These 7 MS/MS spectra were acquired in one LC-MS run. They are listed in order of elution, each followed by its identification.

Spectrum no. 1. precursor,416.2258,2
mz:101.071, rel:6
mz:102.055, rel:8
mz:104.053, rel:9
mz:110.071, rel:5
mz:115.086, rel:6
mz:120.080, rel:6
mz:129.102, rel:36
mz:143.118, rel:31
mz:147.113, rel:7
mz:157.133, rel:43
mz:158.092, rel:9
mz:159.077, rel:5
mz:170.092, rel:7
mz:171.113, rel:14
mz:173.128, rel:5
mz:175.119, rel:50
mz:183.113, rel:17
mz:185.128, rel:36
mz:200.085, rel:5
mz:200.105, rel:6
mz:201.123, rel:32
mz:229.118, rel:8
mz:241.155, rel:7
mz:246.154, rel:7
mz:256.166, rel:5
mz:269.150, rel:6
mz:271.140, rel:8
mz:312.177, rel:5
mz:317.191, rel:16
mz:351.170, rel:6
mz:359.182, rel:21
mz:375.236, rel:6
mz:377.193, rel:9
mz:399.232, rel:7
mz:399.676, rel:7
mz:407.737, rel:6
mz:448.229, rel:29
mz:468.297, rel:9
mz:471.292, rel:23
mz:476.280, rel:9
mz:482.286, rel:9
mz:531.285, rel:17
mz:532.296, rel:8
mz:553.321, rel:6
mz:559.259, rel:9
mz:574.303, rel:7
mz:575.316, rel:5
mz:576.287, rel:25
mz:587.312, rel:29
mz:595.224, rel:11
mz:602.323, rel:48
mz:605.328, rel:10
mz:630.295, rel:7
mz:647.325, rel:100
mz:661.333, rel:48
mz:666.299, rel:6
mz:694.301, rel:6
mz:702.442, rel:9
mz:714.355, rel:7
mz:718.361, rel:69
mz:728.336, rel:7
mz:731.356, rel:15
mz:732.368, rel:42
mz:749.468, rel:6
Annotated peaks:
147.113: y(1)+ +K
471.292: y(5)+
574.303: y(6)+ +C
661.333: y(7)+ +S
732.368: y(8)+ +A
171.113: b(2)+ +VA
129.102: y(1)-H2O+
714.355: y(8)-H2O+
143.118: a(2)+
Proposed sequence: VASCPGGLK
How sure: 0.99

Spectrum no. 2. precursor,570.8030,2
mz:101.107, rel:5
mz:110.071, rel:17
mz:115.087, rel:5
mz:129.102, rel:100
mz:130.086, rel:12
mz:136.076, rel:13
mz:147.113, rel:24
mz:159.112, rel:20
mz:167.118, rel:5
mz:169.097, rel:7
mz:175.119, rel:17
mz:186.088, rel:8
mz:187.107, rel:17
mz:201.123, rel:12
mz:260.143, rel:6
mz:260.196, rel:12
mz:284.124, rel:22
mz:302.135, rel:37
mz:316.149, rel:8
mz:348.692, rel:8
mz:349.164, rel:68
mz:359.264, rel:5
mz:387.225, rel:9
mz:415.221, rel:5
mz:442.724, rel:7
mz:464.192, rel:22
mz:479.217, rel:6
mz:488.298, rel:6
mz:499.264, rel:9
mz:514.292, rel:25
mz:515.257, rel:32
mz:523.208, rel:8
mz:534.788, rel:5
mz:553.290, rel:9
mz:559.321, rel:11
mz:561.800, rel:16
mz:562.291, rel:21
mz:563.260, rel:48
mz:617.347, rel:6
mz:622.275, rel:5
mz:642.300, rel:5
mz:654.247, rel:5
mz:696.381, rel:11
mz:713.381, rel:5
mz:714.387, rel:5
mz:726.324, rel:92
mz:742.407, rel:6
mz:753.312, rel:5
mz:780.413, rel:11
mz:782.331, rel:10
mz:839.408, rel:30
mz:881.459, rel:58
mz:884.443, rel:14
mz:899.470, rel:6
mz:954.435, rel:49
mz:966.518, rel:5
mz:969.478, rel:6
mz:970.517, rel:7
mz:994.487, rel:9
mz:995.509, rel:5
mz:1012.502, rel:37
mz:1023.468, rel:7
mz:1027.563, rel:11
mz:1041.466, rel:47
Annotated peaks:
147.113: y(1)+ +K
260.196: y(2)+ +L
359.264: y(3)+ +V
488.298: y(4)+ +E
617.347: y(5)+ +E
780.413: y(6)+ +Y
881.459: y(7)+ +T
1012.502: y(8)+ +M
260.143: b(2)+ +KM
782.331: b(6)+
994.487: b(8)+ +VL
129.102: y(1)-H2O+
130.086: y(1)-NH3+
101.107: a(1)+
561.800: p-H2O++
562.291: p-NH3++
136.076: imm Y
Proposed sequence: KMTYEEVLK
How sure: 0.99

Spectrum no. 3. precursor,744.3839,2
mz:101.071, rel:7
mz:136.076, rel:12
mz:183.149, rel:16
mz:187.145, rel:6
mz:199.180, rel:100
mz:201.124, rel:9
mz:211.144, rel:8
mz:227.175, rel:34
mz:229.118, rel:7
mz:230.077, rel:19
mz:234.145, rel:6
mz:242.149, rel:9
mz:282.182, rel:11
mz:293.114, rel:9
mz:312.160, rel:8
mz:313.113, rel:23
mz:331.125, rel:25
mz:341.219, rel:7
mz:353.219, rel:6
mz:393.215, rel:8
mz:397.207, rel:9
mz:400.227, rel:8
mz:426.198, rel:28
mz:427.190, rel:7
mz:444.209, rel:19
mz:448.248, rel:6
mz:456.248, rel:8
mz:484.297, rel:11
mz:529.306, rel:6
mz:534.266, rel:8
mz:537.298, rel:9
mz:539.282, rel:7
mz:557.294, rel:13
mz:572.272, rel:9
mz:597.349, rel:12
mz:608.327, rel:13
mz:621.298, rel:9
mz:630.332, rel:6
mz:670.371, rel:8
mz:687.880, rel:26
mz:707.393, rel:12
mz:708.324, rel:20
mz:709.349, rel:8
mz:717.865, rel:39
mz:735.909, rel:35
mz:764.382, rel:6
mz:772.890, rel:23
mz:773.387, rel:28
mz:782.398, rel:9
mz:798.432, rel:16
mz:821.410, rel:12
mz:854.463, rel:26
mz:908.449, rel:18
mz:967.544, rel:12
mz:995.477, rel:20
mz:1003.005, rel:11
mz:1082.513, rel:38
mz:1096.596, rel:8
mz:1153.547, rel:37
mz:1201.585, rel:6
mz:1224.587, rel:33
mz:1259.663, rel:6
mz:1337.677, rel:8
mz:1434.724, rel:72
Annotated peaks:
400.227: y(4)+
537.298: y(5)+ +H
608.327: y(6)+ +A
707.393: y(7)+ +V
854.463: y(8)+ +F
967.544: y(9)+ +I
1096.596: y(10)+ +E
1259.663: y(11)+ +Y
630.332: y(11)++
229.118: b(2)+ +EV
201.124: a(2)+
136.076: imm Y
Proposed sequence: EVYEIFVAHGAPR
How sure: 0.90
Looks chimeric with: LINDTIQPLAASSSLSSHYSK [z=3] - b(2)+ 227.175, y(2)+ 234.145, b(3)+ 341.219, y(3)+ 397.207, b(4)+ 456.248, y(4)+ 534.266, b(5)+ 557.294, y(5)+ 621.298, b(7)+ 798.432, y(7)+ 821.410, y(8)+ 908.449, y(9)+ 995.477, y(10)+ 1082.513, y(11)+ 1153.547, y(12)+ 1224.587, y(13)+ 1337.677, y(14)+ 1434.724

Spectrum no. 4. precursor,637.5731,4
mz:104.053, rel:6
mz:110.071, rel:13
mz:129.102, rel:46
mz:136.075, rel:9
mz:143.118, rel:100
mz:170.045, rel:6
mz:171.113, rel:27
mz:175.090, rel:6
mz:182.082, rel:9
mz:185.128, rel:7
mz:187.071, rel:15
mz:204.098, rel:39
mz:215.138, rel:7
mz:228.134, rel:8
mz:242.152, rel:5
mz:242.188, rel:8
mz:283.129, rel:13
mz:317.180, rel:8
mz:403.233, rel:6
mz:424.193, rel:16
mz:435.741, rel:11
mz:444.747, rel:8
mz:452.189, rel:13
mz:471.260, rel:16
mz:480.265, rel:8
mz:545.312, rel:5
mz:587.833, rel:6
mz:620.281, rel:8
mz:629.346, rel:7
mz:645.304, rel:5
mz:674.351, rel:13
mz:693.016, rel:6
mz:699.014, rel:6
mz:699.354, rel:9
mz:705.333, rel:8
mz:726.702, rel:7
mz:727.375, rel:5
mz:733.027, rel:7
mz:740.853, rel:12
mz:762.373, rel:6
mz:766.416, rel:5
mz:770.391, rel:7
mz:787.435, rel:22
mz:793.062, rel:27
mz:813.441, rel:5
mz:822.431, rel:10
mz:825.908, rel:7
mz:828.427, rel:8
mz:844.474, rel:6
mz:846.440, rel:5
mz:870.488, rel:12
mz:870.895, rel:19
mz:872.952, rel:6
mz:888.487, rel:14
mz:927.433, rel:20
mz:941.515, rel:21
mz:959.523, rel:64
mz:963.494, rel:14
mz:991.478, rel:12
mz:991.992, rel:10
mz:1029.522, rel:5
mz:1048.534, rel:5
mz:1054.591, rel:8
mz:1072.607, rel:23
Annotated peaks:
182.082: y(1)+ +Y
283.129: y(2)+ +T
963.494: y(16)++
793.062: y(20)+++
171.113: b(2)+ +GL
242.152: b(3)+ +A
705.333: b(13)++
825.908: b(15)++ +IQ
143.118: a(2)+
452.189: internal-AENH
104.053: imm M
110.071: imm H
136.075: imm Y
Proposed sequence: GLAENHPAYERGNIQMELKITY
How sure: 0.90
Looks chimeric with: AMTKLEITAINA [z=2] - y(2)+ 204.098, y(3)+ 317.180, b(5)+ 545.312, b(7)+ 787.435, b(8)+ 888.487, b(9)+ 959.523, b(10)+ 1072.607

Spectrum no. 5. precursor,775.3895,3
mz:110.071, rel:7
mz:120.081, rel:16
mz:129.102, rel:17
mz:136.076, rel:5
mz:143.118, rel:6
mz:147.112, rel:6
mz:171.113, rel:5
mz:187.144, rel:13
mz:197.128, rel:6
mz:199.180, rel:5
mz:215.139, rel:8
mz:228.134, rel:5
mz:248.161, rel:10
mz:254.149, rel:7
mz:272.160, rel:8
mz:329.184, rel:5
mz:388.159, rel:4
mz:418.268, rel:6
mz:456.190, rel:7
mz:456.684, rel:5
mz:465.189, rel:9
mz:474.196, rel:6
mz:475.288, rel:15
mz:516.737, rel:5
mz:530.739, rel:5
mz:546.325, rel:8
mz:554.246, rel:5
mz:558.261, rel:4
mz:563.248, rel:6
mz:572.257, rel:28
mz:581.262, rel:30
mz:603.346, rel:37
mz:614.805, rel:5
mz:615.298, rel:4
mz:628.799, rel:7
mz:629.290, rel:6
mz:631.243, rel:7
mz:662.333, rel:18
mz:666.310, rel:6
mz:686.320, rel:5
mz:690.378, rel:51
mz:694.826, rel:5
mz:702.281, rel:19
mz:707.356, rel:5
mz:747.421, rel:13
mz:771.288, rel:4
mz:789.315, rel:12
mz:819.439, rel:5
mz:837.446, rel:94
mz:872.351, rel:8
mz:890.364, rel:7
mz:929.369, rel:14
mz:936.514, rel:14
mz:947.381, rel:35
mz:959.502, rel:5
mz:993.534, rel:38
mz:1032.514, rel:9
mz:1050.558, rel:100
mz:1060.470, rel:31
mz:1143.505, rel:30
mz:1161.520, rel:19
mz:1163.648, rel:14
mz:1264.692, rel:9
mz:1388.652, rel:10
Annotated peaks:
147.112: y(1)+ +K
248.161: y(2)+ +T
418.268: y(4)+ +GL
475.288: y(5)+ +G
546.325: y(6)+ +A
603.346: y(7)+ +G
690.378: y(8)+ +S
837.446: y(9)+ +F
936.514: y(10)+ +V
993.534: y(11)+ +G
1050.558: y(12)+ +G
1163.648: y(13)+ +L
1264.692: y(14)+ +T
388.159: b(3)+ +SYH
631.243: b(5)+ +DQ
702.281: b(6)+ +A
789.315: b(7)+ +S
890.364: b(8)+ +T
947.381: b(9)+ +G
474.196: b(9)++
1060.470: b(10)+ +I
530.739: b(10)++
1161.520: b(11)+ +T
581.262: b(11)++
666.310: b(13)++ +LG
1388.652: b(14)+ +G
694.826: b(14)++
129.102: y(1)-H2O+
819.439: y(9)-H2O+
872.351: b(8)-H2O+
929.369: b(9)-H2O+
465.189: b(9)-H2O++
1143.505: b(11)-H2O+
572.257: b(11)-H2O++
628.799: b(12)-H2O++
629.290: b(12)-NH3++
143.118: internal-GI-CO
171.113: internal-GI
187.144: internal-IT-CO
197.128: internal-IT-H2O
215.139: internal-IT
228.134: internal-LGG
254.149: internal-TGI-H2O
272.160: internal-TGI
329.184: internal-TLGG
110.071: imm H
120.081: imm F
136.076: imm Y
Proposed sequence: SYHDQASTGITLGGVFSGAGGLTK
How sure: 0.99

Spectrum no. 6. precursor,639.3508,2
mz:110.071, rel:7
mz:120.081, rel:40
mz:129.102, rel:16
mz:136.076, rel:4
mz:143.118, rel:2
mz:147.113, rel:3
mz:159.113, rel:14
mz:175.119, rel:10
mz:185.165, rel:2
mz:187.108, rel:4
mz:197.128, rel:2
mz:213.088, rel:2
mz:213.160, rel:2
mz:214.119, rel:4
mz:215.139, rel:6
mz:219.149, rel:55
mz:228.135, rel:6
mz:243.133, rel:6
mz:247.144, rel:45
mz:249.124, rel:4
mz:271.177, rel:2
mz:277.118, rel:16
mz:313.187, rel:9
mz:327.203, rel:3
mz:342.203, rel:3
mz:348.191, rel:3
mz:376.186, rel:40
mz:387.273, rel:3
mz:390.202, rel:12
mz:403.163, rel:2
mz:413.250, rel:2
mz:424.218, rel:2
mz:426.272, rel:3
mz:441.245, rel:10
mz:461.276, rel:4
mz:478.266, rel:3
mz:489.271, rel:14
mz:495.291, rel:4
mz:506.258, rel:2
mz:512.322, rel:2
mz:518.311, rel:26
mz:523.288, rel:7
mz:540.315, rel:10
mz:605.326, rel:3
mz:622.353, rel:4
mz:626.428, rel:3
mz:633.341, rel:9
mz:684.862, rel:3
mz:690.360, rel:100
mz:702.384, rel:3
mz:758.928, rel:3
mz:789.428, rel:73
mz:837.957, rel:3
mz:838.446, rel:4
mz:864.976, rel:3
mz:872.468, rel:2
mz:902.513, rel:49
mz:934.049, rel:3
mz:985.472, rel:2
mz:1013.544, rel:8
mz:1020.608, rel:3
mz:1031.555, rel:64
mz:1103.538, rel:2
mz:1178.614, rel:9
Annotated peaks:
175.119: y(1)+ +R
387.273: y(3)+ +VL
518.311: y(4)+ +M
633.341: y(5)+ +D
690.360: y(6)+ +G
789.428: y(7)+ +V
902.513: y(8)+ +L
1031.555: y(9)+ +E
1178.614: y(10)+ +F
247.144: b(2)+ +VF
376.186: b(3)+ +E
489.271: b(4)+ +L
271.177: y(2)-NH3+
1013.544: y(9)-H2O+
219.149: a(2)+
348.191: a(3)+
461.276: a(4)+
185.165: internal-LV-CO
213.160: internal-LV
215.139: internal-EL-CO
243.133: internal-EL
249.124: internal-FE-CO
277.118: internal-FE
342.203: internal-ELV
390.202: internal-FEL
403.163: internal-VGDM
120.081: imm F
Proposed sequence: VFELVGDMVLR
How sure: 0.99

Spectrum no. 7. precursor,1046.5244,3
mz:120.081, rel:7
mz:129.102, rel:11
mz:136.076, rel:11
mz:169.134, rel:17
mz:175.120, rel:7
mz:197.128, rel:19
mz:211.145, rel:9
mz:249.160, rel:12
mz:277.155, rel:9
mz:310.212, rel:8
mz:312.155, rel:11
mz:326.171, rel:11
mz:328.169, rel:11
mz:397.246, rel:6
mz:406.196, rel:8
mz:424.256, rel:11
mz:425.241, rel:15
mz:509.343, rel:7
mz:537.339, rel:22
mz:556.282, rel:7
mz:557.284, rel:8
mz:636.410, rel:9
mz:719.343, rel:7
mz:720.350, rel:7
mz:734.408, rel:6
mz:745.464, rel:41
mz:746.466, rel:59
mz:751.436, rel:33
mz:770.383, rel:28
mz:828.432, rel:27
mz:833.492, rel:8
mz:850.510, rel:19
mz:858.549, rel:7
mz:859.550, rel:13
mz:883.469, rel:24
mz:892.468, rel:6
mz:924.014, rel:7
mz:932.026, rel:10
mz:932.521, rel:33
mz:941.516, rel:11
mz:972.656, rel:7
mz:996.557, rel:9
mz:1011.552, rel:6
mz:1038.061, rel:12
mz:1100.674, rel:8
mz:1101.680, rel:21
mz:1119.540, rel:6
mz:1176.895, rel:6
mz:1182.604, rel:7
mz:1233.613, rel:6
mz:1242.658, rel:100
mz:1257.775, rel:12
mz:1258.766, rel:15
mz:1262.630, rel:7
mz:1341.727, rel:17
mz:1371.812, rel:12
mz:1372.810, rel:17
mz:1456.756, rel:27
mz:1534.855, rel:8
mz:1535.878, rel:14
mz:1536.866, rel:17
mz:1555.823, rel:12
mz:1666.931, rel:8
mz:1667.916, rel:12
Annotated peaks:
175.120: y(1)+ +R
770.383: y(6)+
883.469: y(7)+ +I
996.557: y(8)+ +I
1182.604: y(10)+ +GE
277.155: b(2)+ +YL
406.196: b(3)+ +E
1119.540: b(20)-NH3++
249.160: a(2)+
120.081: imm F
136.076: imm Y
Proposed sequence: YLEMAEGYITKLALDEDGEIIGYEFVR
How sure: 0.90
Looks chimeric with: IDPVMYNGVEIIPLQFLK [z=2] - b(3)+ 326.171, b(4)+ 425.241, b(5)+ 556.282, b(6)+ 719.343, y(6)+ 745.464, y(7)+ 858.549, y(9)+ 1100.674

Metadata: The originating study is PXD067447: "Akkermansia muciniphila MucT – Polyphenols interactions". The analysed material came from Akkermansia muciniphila ATCC BAA-835. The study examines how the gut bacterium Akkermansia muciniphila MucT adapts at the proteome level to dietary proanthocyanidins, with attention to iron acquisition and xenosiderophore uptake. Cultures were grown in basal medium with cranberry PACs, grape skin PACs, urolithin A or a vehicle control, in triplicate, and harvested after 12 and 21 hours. The sample: strain: MucT (ATCC BAA-835); material: cells; medium: basal medium; treatment: vehicle control; time: 12 h. The proteins were cleaved with trypsin. Data were collected with HCD fragmentation on Orbitrap Exploris 480.